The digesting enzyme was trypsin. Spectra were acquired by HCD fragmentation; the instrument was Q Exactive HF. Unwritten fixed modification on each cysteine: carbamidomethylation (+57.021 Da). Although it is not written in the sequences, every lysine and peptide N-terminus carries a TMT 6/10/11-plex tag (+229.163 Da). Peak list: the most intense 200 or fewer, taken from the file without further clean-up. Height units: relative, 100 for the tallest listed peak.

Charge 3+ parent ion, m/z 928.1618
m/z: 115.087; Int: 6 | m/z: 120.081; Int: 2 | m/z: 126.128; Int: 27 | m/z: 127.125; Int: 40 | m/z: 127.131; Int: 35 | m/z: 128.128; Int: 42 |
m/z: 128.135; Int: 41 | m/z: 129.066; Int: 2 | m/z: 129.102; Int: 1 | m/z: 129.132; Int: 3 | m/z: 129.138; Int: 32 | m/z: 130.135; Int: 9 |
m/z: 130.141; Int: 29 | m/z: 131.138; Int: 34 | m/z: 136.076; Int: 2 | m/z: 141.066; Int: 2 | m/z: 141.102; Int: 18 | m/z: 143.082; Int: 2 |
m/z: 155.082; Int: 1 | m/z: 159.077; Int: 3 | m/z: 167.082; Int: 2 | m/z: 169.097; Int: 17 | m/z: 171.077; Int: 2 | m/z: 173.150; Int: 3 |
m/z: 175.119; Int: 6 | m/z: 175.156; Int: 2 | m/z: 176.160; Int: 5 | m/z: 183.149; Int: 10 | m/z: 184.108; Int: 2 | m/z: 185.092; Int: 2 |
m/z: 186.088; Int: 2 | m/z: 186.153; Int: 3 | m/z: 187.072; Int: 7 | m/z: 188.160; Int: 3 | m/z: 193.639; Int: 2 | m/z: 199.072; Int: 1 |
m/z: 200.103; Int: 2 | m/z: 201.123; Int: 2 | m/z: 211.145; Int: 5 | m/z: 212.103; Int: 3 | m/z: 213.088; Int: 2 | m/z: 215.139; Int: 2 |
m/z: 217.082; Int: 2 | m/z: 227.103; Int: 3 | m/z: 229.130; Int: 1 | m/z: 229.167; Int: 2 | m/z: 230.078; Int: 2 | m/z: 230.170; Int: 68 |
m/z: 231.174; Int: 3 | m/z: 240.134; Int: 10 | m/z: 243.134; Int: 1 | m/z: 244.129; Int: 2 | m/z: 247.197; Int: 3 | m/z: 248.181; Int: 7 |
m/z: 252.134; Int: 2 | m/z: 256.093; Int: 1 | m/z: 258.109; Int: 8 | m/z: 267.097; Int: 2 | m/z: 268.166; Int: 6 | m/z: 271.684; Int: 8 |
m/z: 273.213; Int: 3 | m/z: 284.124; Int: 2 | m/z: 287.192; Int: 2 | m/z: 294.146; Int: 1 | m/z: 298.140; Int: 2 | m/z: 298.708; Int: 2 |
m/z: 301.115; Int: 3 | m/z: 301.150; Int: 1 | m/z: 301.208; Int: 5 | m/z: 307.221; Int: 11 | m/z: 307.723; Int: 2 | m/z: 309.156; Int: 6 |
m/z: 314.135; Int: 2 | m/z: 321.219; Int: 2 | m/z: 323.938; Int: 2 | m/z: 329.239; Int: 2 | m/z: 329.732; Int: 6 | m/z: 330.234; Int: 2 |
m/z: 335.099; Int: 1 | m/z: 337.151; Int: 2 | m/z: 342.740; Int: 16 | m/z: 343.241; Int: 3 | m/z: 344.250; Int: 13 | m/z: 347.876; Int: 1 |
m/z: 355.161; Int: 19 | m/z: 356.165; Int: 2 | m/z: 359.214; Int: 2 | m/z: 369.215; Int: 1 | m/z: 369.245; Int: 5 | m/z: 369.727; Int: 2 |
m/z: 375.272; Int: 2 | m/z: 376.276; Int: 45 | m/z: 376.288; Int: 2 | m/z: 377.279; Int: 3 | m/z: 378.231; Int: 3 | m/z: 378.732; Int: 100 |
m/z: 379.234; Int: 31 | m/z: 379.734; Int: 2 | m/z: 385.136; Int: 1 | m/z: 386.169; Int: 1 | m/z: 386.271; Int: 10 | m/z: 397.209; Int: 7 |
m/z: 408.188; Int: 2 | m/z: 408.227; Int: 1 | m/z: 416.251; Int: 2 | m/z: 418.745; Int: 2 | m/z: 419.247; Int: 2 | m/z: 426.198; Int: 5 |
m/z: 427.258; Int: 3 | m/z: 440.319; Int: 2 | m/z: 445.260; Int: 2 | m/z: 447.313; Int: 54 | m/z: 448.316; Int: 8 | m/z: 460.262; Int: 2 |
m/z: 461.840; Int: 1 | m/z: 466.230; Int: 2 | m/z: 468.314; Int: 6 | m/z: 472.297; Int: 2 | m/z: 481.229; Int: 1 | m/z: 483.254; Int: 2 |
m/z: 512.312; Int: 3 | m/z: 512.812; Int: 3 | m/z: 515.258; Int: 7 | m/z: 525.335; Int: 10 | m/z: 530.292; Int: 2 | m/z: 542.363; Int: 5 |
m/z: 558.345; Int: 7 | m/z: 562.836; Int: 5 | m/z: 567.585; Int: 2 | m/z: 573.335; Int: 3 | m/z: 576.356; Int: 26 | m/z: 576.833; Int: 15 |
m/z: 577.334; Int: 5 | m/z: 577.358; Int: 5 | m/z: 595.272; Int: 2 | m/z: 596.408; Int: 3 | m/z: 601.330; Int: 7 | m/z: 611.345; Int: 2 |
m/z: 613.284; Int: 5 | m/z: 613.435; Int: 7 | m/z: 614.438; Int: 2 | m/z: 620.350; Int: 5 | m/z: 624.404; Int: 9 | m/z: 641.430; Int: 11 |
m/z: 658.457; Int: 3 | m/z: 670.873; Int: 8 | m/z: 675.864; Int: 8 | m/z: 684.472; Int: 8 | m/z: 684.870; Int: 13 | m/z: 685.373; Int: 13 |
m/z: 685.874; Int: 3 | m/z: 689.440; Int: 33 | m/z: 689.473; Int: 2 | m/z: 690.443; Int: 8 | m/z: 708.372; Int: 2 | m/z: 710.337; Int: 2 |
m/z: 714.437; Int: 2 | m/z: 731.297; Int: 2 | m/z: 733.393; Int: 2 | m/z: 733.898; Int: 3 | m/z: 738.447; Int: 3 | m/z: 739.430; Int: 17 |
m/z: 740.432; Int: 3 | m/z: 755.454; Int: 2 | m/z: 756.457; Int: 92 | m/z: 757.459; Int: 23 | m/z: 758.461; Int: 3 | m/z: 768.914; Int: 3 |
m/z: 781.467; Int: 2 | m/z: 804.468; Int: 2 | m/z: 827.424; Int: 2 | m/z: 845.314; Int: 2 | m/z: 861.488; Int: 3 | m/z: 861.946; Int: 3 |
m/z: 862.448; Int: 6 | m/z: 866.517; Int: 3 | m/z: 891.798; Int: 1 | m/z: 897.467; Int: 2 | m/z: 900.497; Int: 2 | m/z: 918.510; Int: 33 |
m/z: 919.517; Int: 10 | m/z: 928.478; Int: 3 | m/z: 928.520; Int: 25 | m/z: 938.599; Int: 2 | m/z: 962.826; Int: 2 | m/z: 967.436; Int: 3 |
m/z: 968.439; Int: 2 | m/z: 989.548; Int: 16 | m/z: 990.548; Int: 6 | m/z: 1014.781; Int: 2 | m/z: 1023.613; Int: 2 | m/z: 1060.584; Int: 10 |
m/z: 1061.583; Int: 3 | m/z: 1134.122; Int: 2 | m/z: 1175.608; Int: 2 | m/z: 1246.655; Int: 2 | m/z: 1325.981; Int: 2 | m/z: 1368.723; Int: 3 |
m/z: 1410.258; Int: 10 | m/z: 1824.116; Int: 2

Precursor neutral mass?
Applying (m/z − 1.00728) × 3 yields 2781.464 Da.

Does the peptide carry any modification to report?
None to report.

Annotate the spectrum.
m/z 376.276: y1
m/z 447.313: y2
m/z 576.356: y3
m/z 689.440: y4
m/z 804.468: y5
m/z 861.488: y6
m/z 918.510: y7
m/z 989.548: y8
m/z 1060.584: y9
m/z 1175.608: y10
m/z 1246.655: y11
m/z 386.271: b1
m/z 193.639: b1²⁺
m/z 542.363: b3
m/z 271.684: b3²⁺
m/z 641.430: b4
m/z 321.219: b4²⁺
m/z 756.457: b5
m/z 378.732: b5²⁺
m/z 427.258: b6²⁺
m/z 1023.613: b8
m/z 512.312: b8²⁺
m/z 576.833: b9²⁺
m/z 620.350: b10²⁺
m/z 1368.723: b11
m/z 684.870: b11²⁺
m/z 733.393: b12²⁺
m/z 768.914: b13²⁺
m/z 861.946: b15²⁺
m/z 897.467: b16²⁺
m/z 558.345: y3-H2O
m/z 900.497: y7-H2O
m/z 468.314: b2-NH3
m/z 525.335: b3-NH3
m/z 624.404: b4-NH3
m/z 738.447: b5-H2O
m/z 739.430: b5-NH3
m/z 369.727: b5-H2O²⁺
m/z 418.745: b6-NH3²⁺
m/z 611.345: b10-H2O²⁺
m/z 675.864: b11-H2O²⁺
m/z 613.435: a4
m/z 115.087: internal-AA-CO
m/z 129.066: internal-AG
m/z 141.102: internal-PA-CO
m/z 143.082: internal-AA
m/z 159.077: internal-GE-CO
m/z 169.097: internal-PA
m/z 183.149: internal-PL-CO
m/z 185.092: internal-DP-CO
m/z 186.088: internal-AGG
m/z 187.072: internal-GE
m/z 199.072: internal-ES-H2O
m/z 200.103: internal-AAG
m/z 211.145: internal-PL
m/z 213.088: internal-DP
m/z 215.139: internal-LE-CO
m/z 217.082: internal-ES
m/z 227.103: internal-EP
m/z 230.078: internal-GGD
m/z 240.134: internal-PAA
m/z 243.134: internal-LE
m/z 258.109: internal-AAD
m/z 268.166: internal-PLG
m/z 298.140: internal-EPA
m/z 301.115: internal-AGGD
m/z 314.135: internal-SEP
m/z 355.161: internal-PAAD
m/z 397.209: internal-PLGE
m/z 426.198: internal-PAADA
m/z 613.284: internal-PLGESE
m/z 230.170: intact tag
m/z 126.128: reporter ion
m/z 127.125: reporter ion
m/z 127.131: reporter ion
m/z 128.128: reporter ion
m/z 128.135: reporter ion
m/z 129.132: reporter ion
m/z 129.138: reporter ion
m/z 130.135: reporter ion
m/z 130.141: reporter ion
m/z 131.138: reporter ion
m/z 231.174: intact tag M+1
m/z 356.165: internal-PAAD M+1
m/z 377.279: y1 M+1
m/z 379.234: b5²⁺ M+1
m/z 379.734: b5²⁺ M+2
m/z 419.247: b6-NH3²⁺ M+1
m/z 448.316: y2 M+1
m/z 512.812: b8²⁺ M+1
m/z 577.334: b9²⁺ M+1
m/z 577.358: y3 M+1
m/z 614.438: a4 M+1
m/z 685.373: b11²⁺ M+1
m/z 685.874: b11²⁺ M+2
m/z 690.443: y4 M+1
m/z 733.898: b12²⁺ M+1
m/z 740.432: b5-NH3 M+1
m/z 757.459: b5 M+1
m/z 758.461: b5 M+2
m/z 862.448: b15²⁺ M+1
m/z 919.517: y7 M+1
m/z 990.548: y8 M+1
m/z 1061.583: y9 M+1

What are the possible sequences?
RVGVDPLGESEPAADAAGGDLEAK, probability 99%

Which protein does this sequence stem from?
STI1 domain-containing protein (EMIHUDRAFT_442325, R1FC91), residues 22 to 45.

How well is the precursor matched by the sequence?
Calc. m/z 928.1590, error +3.1 ppm.

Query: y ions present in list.
y1, y2, y3, y4, y5, y6, y7, y8, y9, y10 and y11.

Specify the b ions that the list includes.
b1, b3, b4, b5, b6, b8, b9, b10, b11, b12, b13, b15 and b16.